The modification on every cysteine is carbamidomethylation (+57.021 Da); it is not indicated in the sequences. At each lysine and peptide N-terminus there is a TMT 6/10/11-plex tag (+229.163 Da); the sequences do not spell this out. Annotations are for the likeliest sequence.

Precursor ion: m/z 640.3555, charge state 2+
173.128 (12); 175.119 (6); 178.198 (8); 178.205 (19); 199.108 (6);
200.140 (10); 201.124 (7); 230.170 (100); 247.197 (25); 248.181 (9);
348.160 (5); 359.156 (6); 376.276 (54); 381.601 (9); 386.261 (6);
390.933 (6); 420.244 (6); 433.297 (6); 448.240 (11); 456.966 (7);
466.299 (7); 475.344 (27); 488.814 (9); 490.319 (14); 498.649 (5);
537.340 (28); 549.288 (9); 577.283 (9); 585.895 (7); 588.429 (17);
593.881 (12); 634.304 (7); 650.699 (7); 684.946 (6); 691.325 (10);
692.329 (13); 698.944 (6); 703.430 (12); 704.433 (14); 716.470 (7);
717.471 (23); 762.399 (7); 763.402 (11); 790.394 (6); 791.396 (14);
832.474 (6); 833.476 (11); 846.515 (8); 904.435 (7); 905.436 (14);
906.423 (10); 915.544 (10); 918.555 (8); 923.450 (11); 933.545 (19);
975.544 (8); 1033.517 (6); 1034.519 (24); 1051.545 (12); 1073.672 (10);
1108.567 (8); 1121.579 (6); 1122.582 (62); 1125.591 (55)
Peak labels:
  376.276 y(1)
  490.319 y(2)
  703.430 y(5)
  832.474 y(6)
  448.240 b(1)
  577.283 b(2)
  634.304 b(3)
  691.325 b(4)
  790.394 b(5)
  904.435 b(6)
  420.244 a(1)
  549.288 a(2)
  762.399 a(5)
  230.170 tag ion
Rank 1: W(+31.99)EGGVNK (confidence 0.90)
Formula: C51[13C]8H92N12[15N]2O17
Mass error: -0.7 ppm
Protein's organism: Mus musculus
Neutral mass: 1278.696 Da
Stretches of unproven order: none

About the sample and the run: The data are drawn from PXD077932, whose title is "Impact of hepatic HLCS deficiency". The sample derives from Mus musculus. Sample details: run type: fraction series; material: liver; genotype: Hlcs floxed; time: 24 h fasted; tmt mix: eGFP-injected control and iCre-injected Hlcs liver knockout; fraction: 5. The peptides come from proteins digested with trypsin. Note that the data were acquired on Orbitrap Fusion Lumos with HCD fragmentation.